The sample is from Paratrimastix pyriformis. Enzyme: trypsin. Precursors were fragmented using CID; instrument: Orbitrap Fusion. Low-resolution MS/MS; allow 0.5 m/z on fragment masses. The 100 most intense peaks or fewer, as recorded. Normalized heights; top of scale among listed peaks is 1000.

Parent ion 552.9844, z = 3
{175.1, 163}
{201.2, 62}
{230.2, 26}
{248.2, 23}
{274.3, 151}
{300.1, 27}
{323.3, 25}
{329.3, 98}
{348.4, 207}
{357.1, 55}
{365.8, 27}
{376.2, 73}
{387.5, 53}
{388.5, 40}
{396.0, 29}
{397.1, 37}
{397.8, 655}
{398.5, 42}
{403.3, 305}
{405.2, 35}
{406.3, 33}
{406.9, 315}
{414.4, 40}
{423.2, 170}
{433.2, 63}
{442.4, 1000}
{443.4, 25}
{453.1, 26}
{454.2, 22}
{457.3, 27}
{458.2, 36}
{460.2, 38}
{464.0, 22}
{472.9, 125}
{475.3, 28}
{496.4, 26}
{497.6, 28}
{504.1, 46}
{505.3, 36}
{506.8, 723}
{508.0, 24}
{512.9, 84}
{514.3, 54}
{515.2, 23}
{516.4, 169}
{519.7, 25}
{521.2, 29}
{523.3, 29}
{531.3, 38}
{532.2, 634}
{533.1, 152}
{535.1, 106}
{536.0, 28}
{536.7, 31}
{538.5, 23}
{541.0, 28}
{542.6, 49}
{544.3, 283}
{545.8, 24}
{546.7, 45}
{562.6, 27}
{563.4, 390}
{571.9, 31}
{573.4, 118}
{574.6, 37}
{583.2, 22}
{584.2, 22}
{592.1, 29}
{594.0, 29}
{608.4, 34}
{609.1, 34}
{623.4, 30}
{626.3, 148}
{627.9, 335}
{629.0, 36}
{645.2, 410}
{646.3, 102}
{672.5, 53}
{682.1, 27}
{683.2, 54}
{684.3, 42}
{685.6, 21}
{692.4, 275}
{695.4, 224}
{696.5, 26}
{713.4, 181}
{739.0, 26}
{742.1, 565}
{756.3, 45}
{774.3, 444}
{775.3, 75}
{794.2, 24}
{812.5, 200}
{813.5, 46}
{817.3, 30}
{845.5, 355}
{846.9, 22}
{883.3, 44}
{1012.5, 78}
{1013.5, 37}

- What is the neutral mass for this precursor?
  The neutral mass is 1655.931 Da, from (m/z − 1.00728) × 3.

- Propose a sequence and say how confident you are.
  [TMT6plex]-VPSISVAEIEEVR
Confidence in the match: firm, 99%

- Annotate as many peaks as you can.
  b7++ = 442.4, b8++ = 506.8, b6-H2O++ = 397.8, y4 = 532.2, b12++ = 742.1, y6 = 774.3, y5 = 645.2, b9++ = 563.4, y7 = 845.5, b10++ = 627.9, b6++ = 406.9, y3 = 403.3, b11++ = 692.4, b5-H2O = 695.4, b6 = 812.5, b5 = 713.4, y7++ = 423.2, y9++ = 516.4, y1 = 175.1, y4 13C = 533.1, y2 = 274.3, b4 = 626.3, y8++ = 472.9, y5 13C = 646.3, b8 = 1012.5, y6 13C = 775.3, b6 13C = 813.5, b8 13C = 1013.5, b5-H2O 13C = 696.5